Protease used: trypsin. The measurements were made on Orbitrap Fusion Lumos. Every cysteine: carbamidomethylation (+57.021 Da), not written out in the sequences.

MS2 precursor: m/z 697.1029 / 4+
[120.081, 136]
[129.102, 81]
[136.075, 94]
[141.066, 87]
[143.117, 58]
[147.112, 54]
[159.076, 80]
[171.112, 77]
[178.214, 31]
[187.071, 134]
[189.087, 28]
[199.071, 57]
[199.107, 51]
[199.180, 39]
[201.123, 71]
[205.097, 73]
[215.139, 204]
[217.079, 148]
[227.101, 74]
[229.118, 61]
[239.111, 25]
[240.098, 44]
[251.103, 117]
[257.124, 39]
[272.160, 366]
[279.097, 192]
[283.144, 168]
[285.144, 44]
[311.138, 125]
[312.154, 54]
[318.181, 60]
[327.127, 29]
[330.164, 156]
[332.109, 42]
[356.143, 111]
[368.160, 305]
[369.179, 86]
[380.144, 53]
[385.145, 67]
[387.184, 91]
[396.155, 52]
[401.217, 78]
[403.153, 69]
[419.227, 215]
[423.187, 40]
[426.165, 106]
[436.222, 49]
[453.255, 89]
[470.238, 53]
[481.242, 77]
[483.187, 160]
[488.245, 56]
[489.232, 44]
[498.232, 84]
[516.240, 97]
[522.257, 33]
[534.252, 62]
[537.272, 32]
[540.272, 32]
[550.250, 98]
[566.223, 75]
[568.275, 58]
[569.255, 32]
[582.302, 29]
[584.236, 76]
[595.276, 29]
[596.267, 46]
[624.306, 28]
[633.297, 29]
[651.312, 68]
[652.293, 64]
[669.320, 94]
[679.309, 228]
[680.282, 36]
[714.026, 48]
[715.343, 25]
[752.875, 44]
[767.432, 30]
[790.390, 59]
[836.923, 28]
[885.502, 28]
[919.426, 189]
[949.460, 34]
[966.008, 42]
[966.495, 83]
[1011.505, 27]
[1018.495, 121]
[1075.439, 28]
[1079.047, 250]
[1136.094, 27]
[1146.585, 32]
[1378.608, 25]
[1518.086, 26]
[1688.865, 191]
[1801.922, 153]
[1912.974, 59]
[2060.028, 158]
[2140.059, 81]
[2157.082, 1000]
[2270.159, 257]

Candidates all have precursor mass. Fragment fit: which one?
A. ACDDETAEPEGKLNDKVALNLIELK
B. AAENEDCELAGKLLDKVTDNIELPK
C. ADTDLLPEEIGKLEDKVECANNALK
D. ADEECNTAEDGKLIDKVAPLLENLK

C
b and y ions with a match: 1 for A, 2 for B, 13 for C and 2 for D.

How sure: 99%
Interpreted peaks: 2157.082 y19; 2270.159 y20; 1079.047 y19++; 1688.865 y15; 919.426 y8; 2060.028 y18; 330.164 TDL internal; 1801.922 y16; 187.071 b2; 1018.495 y9; 356.143 PEE internal; 387.184 y7-NH3++; 129.102 y1-H2O; 2140.059 y19-NH3; 159.076 a2; 790.390 y7; 1912.974 y17-H2O; 312.154 TDL-H2O internal; 147.112 y1; 966.008 y17++; 332.109 DTD internal; 1146.585 y10